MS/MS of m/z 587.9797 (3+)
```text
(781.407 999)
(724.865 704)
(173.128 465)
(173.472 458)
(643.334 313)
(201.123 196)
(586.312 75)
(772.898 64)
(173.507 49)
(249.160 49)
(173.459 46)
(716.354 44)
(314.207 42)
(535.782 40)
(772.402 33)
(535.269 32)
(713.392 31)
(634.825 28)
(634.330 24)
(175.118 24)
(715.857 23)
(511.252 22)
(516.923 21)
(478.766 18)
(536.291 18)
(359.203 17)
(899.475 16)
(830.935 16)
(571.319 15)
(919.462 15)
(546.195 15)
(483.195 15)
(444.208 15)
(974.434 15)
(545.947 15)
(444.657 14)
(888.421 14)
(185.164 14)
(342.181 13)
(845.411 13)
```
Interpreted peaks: a2 = 173.13; y1 = 175.12; b2 = 201.12; b3 = 314.21; y3-NH3 = 342.18; y3 = 359.20; y9²⁺ = 478.77; y11²⁺ = 586.31; y12-H2O²⁺ = 634.33; y12-NH3²⁺ = 634.83; y12²⁺ = 643.33; y7 = 713.39; y13-H2O²⁺ = 715.86; y13-NH3²⁺ = 716.35; y13²⁺ = 724.87; y14-H2O²⁺ = 772.40; y14-NH3²⁺ = 772.90; y14²⁺ = 781.41; y15²⁺ = 830.94
Candidate: TVIYNTNSRPTGVPSR (prob. 0.99)
Mods: none; Formula: C75H124N24O25; Precursor mass error: +0.2 ppm; Neutral mass: 1760.917 Da

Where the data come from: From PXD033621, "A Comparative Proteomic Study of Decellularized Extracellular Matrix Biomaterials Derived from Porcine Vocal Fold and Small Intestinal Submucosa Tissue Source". organism=Sus scrofa. Experimental condition: material: vocal fold; treatment: native (not decellularized). Protease used: trypsin. Run on Orbitrap Fusion.